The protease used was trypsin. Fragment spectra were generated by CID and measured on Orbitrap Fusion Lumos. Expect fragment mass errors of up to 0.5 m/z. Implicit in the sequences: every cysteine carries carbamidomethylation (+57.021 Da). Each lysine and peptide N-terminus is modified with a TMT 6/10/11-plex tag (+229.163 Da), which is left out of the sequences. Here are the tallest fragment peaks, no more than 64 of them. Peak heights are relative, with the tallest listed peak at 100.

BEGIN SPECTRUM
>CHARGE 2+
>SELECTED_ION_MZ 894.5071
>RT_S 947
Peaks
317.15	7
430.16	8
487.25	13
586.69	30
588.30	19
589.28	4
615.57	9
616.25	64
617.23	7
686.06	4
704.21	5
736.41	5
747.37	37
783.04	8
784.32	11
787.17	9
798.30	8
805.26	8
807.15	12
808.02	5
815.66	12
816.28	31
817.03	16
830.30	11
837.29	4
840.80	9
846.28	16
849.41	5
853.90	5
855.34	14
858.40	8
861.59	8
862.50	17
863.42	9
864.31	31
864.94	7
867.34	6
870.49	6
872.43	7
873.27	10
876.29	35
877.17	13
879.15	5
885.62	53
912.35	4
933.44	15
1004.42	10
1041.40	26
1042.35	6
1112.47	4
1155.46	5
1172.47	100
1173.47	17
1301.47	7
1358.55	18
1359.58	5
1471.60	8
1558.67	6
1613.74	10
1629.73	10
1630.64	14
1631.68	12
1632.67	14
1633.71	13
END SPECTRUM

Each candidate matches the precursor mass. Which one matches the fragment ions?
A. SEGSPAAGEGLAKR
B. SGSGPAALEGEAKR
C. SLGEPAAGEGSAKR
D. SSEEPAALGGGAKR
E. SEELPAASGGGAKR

C, namely SLGEPAAGEGSAKR. Matched b and y ions by option: 5 for A, 9 for B, 20 for C, 6 for D and 6 for E.

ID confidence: very strong, 99%
Explained peaks: y10+ at 1172.47, b4+ at 616.25, p-H2O++ at 885.62, y5+ at 747.37, y6+ at 876.29, y10++ at 586.69, b9+ at 1041.40, a4+ at 588.30, y12+ at 1358.55, y10+ isotope at 1173.47, y7+ at 933.44, b7+ at 855.34, y6+ isotope at 877.17, b3+ at 487.25, b6+ at 784.32, b13+ at 1613.74, y8+ at 1004.42, b2+ at 430.16, y13+ at 1471.60, y6-H2O+ at 858.40, b4+ isotope at 617.23, y11+ at 1301.47, b1+ at 317.15, b9+ isotope at 1042.35, y10-NH3+ at 1155.46, y13++ at 736.41, y12+ isotope at 1359.58, b7-H2O+ at 837.29, b8+ at 912.35